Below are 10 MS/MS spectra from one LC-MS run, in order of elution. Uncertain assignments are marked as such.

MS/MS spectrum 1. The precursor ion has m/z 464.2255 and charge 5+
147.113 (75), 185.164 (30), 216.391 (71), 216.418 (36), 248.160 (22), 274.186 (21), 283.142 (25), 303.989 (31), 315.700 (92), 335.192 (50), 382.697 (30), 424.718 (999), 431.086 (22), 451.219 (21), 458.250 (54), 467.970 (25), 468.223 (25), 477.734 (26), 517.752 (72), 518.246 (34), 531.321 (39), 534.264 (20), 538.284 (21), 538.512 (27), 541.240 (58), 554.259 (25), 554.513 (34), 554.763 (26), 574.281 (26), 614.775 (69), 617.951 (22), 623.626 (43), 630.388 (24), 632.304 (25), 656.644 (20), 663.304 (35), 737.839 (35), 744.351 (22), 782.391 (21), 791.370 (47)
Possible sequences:
#1 TM(ox)VVHEKPDDLGRGGNEESTK selected as M+2 (moderate)
Labelled peaks: 147.113 is y1, 517.752 is y10^2+, 335.192 is y3, 623.626 is y17^3+, 737.839 is y14^2+, 518.246 is b9-18^2+, 574.281 is y11^2+, 632.304 is b11-18^2+, 248.160 is y2, 617.951 is b17^3+, 656.644 is y18^3+

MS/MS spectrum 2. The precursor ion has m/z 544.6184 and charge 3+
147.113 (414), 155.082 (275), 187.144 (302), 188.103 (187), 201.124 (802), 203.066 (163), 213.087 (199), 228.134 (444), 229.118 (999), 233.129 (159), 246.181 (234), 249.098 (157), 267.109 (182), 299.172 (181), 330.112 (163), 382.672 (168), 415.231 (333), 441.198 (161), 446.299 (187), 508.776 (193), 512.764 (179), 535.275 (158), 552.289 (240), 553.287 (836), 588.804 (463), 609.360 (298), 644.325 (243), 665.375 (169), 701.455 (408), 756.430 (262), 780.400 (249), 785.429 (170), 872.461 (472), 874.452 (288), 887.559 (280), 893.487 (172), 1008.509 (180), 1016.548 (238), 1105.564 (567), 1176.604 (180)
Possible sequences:
#1 VEVQAPDLDIHGPGGK (moderate)
Labelled peaks: 229.118 is b2, 553.287 is y11^2+, 201.124 is a2, 1105.564 is y11, 588.804 is y12^2+, 228.134 is int. VQ, 147.113 is y1, 415.231 is y5, 155.082 is int. GP, 780.400 is y8, 644.325 is y13-17^2+, 552.289 is y6, 213.087 is int. PD, 299.172 is int. VQA, 1008.509 is y10, 1176.604 is y12, 893.487 is y9, 665.375 is y7, 441.198 is int. PDLD

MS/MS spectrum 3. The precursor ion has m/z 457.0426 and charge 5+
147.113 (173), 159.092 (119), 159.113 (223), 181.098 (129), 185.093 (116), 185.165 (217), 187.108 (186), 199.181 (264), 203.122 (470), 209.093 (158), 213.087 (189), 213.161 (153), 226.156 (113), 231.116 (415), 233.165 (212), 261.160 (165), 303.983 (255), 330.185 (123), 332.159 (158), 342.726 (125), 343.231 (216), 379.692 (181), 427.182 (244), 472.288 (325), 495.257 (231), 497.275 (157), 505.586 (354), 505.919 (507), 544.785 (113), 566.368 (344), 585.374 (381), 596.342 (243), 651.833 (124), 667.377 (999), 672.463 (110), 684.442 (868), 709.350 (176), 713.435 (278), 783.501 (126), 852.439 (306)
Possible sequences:
#1 GPKVDVAVPDVDVHGPDWHLK selected as M+1 (very high)
Modified residues: none
Matched intensity: 37%
Bond coverage: 10 of 20
Labelled peaks: 667.377 is b7, 505.919 is y13^3+ iso1, 505.586 is y13^3+, 852.439 is y7, 427.182 is int. PDVD, 596.342 is b6, 495.257 is y8^2+, 709.350 is y12^2+, 147.113 is y1, 497.275 is b5, 651.833 is y11^2+, 159.092 is imm W, 544.785 is y9^2+

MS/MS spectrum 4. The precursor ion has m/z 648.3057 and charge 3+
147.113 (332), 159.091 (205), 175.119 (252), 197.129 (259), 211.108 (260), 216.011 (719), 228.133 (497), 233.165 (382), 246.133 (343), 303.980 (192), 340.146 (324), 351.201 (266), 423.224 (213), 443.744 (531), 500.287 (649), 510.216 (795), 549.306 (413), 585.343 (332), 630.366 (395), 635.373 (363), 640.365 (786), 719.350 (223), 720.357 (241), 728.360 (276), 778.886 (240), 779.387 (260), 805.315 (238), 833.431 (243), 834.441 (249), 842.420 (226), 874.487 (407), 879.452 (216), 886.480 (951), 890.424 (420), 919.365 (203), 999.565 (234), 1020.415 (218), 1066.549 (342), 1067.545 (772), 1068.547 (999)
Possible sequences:
#1 YPIEHGIITNWDDME(-h2o)K (very low)
#2 YPIEHGIITNWDD(-h2o)MEK (very low)
#3 YPIEHGIITNWD(-h2o)DMEK (very low)
Same sequence; the site is what is uncertain.
Labelled peaks, assuming the first: 890.424 is y15^2+, 147.113 is y1, 720.357 is b12^2+, 805.315 is y6, 1020.415 is y8, 159.091 is imm W, 919.365 is y7

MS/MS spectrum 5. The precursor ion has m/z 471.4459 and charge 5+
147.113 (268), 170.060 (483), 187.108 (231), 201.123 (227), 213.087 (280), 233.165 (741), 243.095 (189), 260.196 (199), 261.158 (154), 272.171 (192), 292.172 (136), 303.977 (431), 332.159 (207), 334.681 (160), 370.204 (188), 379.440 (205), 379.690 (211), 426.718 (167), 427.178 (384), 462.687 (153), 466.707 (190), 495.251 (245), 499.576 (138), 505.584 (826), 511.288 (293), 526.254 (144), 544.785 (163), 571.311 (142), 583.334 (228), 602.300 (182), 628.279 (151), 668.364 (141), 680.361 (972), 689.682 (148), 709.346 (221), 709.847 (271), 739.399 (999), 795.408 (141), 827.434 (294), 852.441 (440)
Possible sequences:
#1 APKVDIDVPDVDVHGPDWHLK selected as M+1 (very high)
Modified residues: none
Matched intensity: 48%
Bond coverage: 12 of 20
Labelled peaks: 739.399 is b7, 505.584 is y13^3+, 852.441 is y7, 511.288 is b5, 213.087 is int. PD, 709.847 is y12^2+ iso1, 147.113 is y1, 495.251 is y8^2+, 583.334 is y4, 709.346 is y12^2+, 260.196 is y2, 370.204 is b7^2+, 602.300 is y10^2+, 426.718 is y7^2+, 544.785 is y9^2+, 526.254 is int. PDVDV, 795.408 is y6, 668.364 is int. PKVDID, 292.172 is y4^2+

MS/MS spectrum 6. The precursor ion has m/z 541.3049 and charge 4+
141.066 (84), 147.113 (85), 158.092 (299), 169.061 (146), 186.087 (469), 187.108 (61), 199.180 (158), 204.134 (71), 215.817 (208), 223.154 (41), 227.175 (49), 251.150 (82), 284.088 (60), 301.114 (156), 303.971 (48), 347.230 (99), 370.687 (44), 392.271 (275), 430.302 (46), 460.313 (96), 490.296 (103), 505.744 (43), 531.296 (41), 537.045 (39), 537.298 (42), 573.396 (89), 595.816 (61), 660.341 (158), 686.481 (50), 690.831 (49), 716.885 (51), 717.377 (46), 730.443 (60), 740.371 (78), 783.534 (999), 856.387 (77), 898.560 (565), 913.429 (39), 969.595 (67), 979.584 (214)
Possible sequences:
#1 HLQLAIRNDEELNK(cm)LLGK (low)
Labelled peaks: 660.341 is b11^2+, 147.113 is y1, 251.150 is b2, 204.134 is y2, 595.816 is b10^2+, 187.108 is y2-17, 730.443 is y6, 716.885 is b12^2+, 430.302 is y4, 537.298 is p-17^4+ iso1, 223.154 is a2, 531.296 is b9^2+, 537.045 is p-17^4+

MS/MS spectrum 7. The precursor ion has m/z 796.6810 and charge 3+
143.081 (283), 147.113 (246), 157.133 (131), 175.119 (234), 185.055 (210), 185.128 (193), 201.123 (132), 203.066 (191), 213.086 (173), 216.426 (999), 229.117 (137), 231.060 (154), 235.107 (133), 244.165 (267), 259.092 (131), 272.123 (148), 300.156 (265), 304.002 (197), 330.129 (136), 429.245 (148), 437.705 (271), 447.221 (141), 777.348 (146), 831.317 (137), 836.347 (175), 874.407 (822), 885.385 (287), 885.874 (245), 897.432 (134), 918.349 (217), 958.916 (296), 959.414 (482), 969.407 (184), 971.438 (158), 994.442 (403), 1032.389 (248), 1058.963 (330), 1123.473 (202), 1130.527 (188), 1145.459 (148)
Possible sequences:
#1 AAEEAFVNDIEESSPGTEWER + a sodium ion in place of a proton (+21.982 Da) (site open) (low)
Labelled peaks: 874.407 is y7, 959.414 is y16^2+ iso1, 994.442 is y17^2+, 1058.963 is y18^2+, 958.916 is y16^2+, 885.385 is y15^2+, 143.081 is b2, 437.705 is y7^2+, 175.119 is y1, 1123.473 is y19^2+, 969.407 is b9, 272.123 is b3, 777.348 is y6, 447.221 is int. EAFV, 330.129 is int. AEE

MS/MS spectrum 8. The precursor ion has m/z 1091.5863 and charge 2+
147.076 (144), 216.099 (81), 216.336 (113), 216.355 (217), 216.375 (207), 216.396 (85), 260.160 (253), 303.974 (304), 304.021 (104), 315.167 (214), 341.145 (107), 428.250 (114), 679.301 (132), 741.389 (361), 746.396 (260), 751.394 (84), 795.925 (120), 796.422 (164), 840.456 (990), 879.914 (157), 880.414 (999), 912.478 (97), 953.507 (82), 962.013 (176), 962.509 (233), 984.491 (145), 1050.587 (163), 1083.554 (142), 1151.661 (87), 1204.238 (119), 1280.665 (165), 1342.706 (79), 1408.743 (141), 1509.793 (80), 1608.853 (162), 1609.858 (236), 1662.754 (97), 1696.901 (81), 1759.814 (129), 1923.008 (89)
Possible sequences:
#1 VALRGEDVPLTEQTVSQVLQ (very high)
Modified residues: none
Precursor mass error: -2.8 ppm
Matched intensity: 57%
Bond coverage: 10 of 19
Labelled peaks: 840.456 is b8, 741.389 is b7, 746.396 is b14-18^2+, 260.160 is y2, 1609.858 is b15 iso1, 962.509 is b18^2+ iso1, 315.167 is int. VSQ, 962.013 is b18^2+, 1280.665 is b12, 796.422 is b15-17^2+, 1050.587 is b10, 1608.853 is b15, 147.076 is y1, 1408.743 is b13, 795.925 is b15-18^2+, 428.250 is int. SQVL, 912.478 is b17^2+, 1923.008 is b18, 953.507 is b18-17^2+, 216.099 is int. SQ, 1509.793 is b14, 1342.706 is y12

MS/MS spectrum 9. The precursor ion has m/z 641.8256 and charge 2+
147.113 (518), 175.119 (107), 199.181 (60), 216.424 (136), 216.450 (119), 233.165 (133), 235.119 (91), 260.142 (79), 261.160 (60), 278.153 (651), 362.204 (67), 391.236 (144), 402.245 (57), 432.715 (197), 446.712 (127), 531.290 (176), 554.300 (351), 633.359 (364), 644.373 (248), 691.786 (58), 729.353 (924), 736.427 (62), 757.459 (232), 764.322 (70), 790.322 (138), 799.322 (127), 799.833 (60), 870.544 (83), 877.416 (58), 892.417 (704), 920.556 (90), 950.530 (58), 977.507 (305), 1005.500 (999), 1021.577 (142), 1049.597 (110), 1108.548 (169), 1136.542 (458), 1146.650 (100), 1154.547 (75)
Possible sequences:
#1 AGRDLTDYLMK (moderate)
Labelled peaks: 1005.500 is b9, 729.353 is b7, 892.417 is b8, 278.153 is y2, 147.113 is y1, 1136.542 is b10, 554.300 is y4, 977.507 is a9, 1108.548 is a10, 391.236 is y3, 446.712 is b8^2+, 260.142 is y2-18

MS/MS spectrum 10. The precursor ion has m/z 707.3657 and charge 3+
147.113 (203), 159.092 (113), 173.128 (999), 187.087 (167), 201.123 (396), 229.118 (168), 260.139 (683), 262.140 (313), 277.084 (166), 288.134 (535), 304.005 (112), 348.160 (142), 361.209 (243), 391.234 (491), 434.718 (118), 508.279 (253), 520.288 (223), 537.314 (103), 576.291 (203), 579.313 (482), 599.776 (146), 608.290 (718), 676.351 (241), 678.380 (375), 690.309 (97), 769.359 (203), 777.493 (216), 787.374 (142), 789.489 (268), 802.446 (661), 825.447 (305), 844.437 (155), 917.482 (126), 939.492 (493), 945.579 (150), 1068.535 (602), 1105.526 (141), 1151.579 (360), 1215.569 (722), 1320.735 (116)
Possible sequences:
#1 TWNDPSVQQDIK(cam)FLPFK (very low)
Labelled peaks: 260.139 is a2, 802.446 is y13^2+, 288.134 is b2, 391.234 is y3, 147.113 is y1, 1320.735 is y10, 159.092 is imm W

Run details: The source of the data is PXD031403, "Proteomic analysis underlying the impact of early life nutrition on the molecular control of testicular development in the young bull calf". Sampled organism(s): Bos taurus. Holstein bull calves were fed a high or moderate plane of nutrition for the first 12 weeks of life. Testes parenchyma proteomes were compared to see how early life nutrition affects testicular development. Peptides were generated by digestion with trypsin. For these measurements the instrument was Q Exactive and fragmentation was done by HCD.